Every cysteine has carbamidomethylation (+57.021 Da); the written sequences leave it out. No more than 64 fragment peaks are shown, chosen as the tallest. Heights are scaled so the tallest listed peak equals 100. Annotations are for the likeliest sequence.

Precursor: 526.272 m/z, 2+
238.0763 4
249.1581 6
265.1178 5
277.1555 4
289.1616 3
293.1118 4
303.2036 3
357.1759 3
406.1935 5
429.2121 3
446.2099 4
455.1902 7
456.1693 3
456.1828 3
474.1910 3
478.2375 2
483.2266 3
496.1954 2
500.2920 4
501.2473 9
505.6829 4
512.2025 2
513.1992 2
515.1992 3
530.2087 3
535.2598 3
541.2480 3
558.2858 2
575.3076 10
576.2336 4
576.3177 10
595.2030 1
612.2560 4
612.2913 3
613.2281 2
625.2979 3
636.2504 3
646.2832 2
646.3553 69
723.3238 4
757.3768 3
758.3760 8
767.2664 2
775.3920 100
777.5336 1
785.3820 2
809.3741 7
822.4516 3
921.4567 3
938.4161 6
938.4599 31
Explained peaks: 775.3920 (y8); 646.3553 (y7); 938.4599 (y9); 575.3076 (y6); 758.3760 (y8-NH3); 249.1581 (a2); 406.1935 (b3); 265.1178 (int YE-CO); 277.1555 (b2); 293.1118 (int YE); 303.2036 (y3); 757.3768 (y8-H2O); 558.2858 (y6-NH3)
Candidate: LYEASNAGVK
Est. probability: 99%
Also possible: none close
Matched intensity: 65%; Bond coverage: 5 of 9; Protein: Polyphosphate kinase (ppk, A0A1M5IBI1); Protein positions: 545-554; Neutral mass: 1050.529 Da; Residues whose order the peaks leave open: S5-A7, G8-K10

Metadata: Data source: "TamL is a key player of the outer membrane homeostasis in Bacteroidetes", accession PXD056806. Sample species: Flavobacterium johnsoniae. Sample details: medium: CYE medium. Digestion enzyme: trypsin. What were the spectra measured on? timsTOF Pro.